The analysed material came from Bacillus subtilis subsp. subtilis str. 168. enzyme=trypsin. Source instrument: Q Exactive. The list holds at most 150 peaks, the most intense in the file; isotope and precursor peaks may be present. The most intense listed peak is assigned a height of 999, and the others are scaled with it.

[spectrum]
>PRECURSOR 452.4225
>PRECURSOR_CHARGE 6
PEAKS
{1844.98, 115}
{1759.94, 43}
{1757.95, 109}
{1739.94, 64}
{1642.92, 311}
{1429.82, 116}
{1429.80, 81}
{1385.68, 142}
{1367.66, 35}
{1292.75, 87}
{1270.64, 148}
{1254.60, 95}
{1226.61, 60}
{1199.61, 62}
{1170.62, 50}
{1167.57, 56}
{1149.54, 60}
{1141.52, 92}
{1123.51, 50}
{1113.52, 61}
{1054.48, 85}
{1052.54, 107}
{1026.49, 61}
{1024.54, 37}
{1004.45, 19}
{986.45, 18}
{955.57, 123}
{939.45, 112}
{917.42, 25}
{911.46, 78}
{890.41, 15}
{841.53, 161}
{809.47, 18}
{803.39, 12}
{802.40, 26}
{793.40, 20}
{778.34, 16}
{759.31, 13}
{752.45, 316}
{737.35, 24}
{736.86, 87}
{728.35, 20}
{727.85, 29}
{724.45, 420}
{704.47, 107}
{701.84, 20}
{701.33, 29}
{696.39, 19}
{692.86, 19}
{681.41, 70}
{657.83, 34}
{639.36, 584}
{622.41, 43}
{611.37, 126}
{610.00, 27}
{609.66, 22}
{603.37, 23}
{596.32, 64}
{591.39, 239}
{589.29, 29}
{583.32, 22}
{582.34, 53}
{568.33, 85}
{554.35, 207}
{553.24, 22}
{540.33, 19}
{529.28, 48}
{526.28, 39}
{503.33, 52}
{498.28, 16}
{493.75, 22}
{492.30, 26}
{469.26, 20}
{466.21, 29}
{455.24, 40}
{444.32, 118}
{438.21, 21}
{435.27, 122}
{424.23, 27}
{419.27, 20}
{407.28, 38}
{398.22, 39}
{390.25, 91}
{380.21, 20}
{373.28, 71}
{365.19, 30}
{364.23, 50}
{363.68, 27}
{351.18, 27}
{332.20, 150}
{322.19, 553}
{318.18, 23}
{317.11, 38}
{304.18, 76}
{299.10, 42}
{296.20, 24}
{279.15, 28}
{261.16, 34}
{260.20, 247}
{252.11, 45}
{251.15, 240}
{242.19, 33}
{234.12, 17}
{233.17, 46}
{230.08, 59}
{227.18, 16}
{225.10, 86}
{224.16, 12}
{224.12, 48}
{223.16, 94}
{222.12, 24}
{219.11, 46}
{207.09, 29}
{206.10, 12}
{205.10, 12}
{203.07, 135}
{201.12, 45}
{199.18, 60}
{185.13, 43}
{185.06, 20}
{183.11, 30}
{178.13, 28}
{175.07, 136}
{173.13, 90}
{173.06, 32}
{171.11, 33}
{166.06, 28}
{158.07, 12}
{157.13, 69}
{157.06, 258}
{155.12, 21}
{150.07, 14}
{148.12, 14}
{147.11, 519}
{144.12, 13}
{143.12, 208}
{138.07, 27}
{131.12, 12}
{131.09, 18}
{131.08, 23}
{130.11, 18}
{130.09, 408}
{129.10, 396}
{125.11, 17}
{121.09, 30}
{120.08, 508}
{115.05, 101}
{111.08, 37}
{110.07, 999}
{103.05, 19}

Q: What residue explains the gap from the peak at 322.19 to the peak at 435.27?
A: The gap amounts to 113.08; the matching residue is leucine or isoleucine (L/I) at residue mass 113.08.

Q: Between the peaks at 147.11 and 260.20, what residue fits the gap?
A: gap=113.09; residue=leucine or isoleucine (L/I); residue mass=113.08

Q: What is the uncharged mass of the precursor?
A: A neutral mass of 2708.491 Da follows from (m/z − 1.00728) × 6.

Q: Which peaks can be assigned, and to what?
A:
147.11 y1
260.20 y2
373.28 y3
444.32 y4
591.39 y5
296.20 y5²⁺
704.47 y6
841.53 y7
955.57 y8
603.37 y10²⁺
1292.75 y11
1429.80 y12
1642.92 y15
1757.95 y16
1844.98 y17
185.13 b2
322.19 b3
435.27 b4
582.34 b5
639.36 b6
752.45 b7
129.10 y1-H2O
130.09 y1-NH3
242.19 y2-H2O
1739.94 y16-H2O
304.18 b3-H2O
157.13 a2
407.28 a4
554.35 a5
611.37 a6
724.45 a7
115.05 int. GG
143.12 int. GL-CO
171.11 int. GL
173.06 int. DG
173.13 int. LS-CO
175.07 int. SD-CO
183.11 int. LS-H2O
185.06 int. SD-H2O
199.18 int. LL-CO
201.12 int. LS
203.07 int. SD
205.10 int. FG
207.09 int. HS-H2O
219.11 int. FA
223.16 int. LH-CO
224.12 int. NH-CO
225.10 int. HS
227.18 int. LL
230.08 int. DGG
233.17 int. LF-CO
251.15 int. LH
252.11 int. NH
261.16 int. LF
317.11 int. SDGG
318.18 int. LFG
332.20 int. LFA
351.18 int. GGVH
364.23 int. LHL
365.19 int. HIN
398.22 int. HLF
455.24 int. HLFG
469.26 int. HLFA
110.07 immonium H
120.08 immonium F
111.08 immonium H M+1
121.09 immonium F M+1
130.11 y1-H2O M+1
131.09 y1-NH3 M+1
144.12 int. GL-CO M+1
148.12 y1 M+1
224.16 int. LH-CO M+1

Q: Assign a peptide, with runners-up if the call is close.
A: ALHLFGLLSDGGVHSHINHLFALLK (firm)

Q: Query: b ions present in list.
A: b2, b3, b4, b5, b6 and b7.